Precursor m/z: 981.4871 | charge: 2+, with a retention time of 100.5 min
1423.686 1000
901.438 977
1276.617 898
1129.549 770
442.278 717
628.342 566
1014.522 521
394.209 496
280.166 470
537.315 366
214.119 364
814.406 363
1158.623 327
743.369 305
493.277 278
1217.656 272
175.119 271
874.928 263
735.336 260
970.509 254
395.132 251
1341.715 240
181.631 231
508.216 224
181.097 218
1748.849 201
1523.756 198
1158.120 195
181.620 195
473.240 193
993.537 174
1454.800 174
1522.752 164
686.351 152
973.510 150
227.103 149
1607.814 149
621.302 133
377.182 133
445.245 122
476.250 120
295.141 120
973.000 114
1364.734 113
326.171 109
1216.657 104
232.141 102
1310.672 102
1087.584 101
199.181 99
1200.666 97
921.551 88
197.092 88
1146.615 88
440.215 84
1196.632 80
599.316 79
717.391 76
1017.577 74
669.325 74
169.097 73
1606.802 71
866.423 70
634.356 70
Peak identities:
- y1 +R, 175.119
- y2 +G, 232.141
- y4 +PL, 442.278
- y6 +GE, 628.342
- y7 +D, 743.369
- y8 +A, 814.406
- y9 +S, 901.438
- y10 +I, 1014.522
- y11 +D, 1129.549
- y12 +F, 1276.617
- y13 +F, 1423.686
- y14 +V, 1522.752
- y16 +PT[+27.9949], 1748.849
- y16²⁺, 874.928
- b2 +VN, 214.119
- b4 +PT[+27.9949], 440.215
- b6 +VF, 686.351
- y16-NH3²⁺, 866.423
- b2-NH3, 197.092
- b6-NH3, 669.325
- internal-PT[+27.9949], 227.103
- internal-PT[+27.9949]V, 326.171
- internal-PT[+27.9949]VF, 473.240
- internal-PT[+27.9949]VFFD, 735.336
- y14+i, 1523.756
Rank 1: VNPT[+27.9949]VFFDISADGEPLGR
How sure: 90%
Molecular formula: C88H132N22O29
Calculated monoisotopic mass: 1960.9531 Da
Error: +3.4 ppm
Matched intensity: 57%
Bonds covered: 13 of 17
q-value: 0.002
Precursor neutral mass: 1960.960 Da

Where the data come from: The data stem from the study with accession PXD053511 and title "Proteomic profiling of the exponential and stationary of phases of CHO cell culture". Sample species: Cricetulus griseus. The protease used was trypsin. Measured on Orbitrap Eclipse (HCD).